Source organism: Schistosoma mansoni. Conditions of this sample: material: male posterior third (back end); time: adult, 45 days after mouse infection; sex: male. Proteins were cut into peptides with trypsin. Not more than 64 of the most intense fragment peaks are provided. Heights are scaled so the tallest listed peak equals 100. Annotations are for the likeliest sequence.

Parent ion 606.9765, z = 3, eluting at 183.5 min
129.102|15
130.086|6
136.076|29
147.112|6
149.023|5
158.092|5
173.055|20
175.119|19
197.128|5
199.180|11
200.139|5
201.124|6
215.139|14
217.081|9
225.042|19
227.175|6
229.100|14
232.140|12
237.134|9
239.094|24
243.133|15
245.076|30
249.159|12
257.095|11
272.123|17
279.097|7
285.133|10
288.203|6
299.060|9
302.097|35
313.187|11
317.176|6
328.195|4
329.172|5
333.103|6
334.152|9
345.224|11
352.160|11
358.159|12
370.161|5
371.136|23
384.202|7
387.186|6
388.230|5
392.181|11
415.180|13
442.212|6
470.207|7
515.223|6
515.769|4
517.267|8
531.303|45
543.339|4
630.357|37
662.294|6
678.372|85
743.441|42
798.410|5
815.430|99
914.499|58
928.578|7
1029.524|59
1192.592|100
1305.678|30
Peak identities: 175.12 [y1 +R], 232.14 [y2 +G], 345.22 [y3 +I], 531.30 [y4 +W], 678.37 [y5 +F], 815.43 [y6 +H], 914.50 [y7 +V], 1029.52 [y8 +D], 1192.59 [y9 +Y], 1305.68 [y10 +L], 272.12 [b3 +VGD], 158.09 [y1-NH3], 328.20 [y3-NH3], 798.41 [y6-NH3], 129.10 [a2], 173.06 [internal GD], 199.18 [internal LL-CO], 215.14 [internal EL-CO], 217.08 [internal DE-CO], 227.18 [internal LL], 237.13 [internal VH], 243.13 [internal EL], 245.08 [internal DE], 279.10 [internal YD], 285.13 [internal HF], 302.10 [internal GDE], 334.15 [internal FW], 352.16 [internal DVH], 358.16 [internal DEL], 384.20 [internal VHF], 392.18 [internal LYD], 415.18 [internal GDEL], 515.22 [internal YDVH], 136.08 [imm Y]
Best candidate: VGDELLYDVHFWIGR
Confidence in the match: secure
Molecular formula: C86H123N21O23; Intensity explained: 72%; Backbone bonds with an ion: 11 of 14; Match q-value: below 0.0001; Measured neutral mass: 1817.908 Da; Order not shown by the fragments: V1-D3, E4-L5